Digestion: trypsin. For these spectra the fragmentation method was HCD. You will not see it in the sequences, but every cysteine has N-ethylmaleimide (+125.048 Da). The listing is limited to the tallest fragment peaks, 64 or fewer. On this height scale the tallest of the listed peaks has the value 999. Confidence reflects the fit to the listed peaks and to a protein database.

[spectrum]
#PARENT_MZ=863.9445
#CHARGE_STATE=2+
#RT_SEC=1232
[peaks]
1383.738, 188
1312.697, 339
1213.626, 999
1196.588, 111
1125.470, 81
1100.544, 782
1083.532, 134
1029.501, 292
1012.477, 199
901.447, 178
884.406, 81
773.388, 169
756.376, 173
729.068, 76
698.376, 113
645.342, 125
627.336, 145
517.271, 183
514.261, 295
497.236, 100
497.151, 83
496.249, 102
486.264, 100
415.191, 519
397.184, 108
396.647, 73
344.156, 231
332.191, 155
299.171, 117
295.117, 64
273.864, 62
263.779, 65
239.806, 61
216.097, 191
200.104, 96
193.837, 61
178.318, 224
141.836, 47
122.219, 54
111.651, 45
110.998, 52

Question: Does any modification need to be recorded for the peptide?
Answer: No reportable modification.

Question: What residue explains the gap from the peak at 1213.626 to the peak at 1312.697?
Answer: A residue mass of 99.068, that of valine (V), matches the observed gap of 99.071.

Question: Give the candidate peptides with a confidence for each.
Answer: SQQAVLAQQQQGQGQK
Chance of being right: 99%

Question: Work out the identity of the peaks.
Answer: 200.104 -> internal-QA, 216.097 -> b2, 299.171 -> internal-QAV, 332.191 -> y3, 344.156 -> b3, 397.184 -> b4-H2O, 415.191 -> b4, 486.264 -> a5, 496.249 -> b5-H2O, 497.236 -> b5-NH3, 514.261 -> b5, 517.271 -> y5, 627.336 -> b6, 698.376 -> b7, 773.388 -> y7, 884.406 -> y8-NH3, 901.447 -> y8, 1012.477 -> y9-NH3, 1029.501 -> y9, 1083.532 -> y10-NH3, 1100.544 -> y10, 1196.588 -> y11-NH3, 1213.626 -> y11, 1312.697 -> y12, 1383.738 -> y13

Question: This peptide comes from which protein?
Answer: Nup53/35/40-type RNA recognition motif-domain containing protein (AAT19DRAFT_12056, A0A2T0AF68, Rhodotorula toruloides), residues 416 to 431 (shared; other genes: 1).

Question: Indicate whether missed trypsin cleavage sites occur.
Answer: None present.

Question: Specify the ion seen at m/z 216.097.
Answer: The ion b2 gives the peak at m/z 216.097; it corresponds to the first 2 residues (SQ), charge 1+.

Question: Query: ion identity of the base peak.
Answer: The m/z 1213.626 peak is y11, meaning the last 11 residues (LAQQQQGQGQK), charge 1+.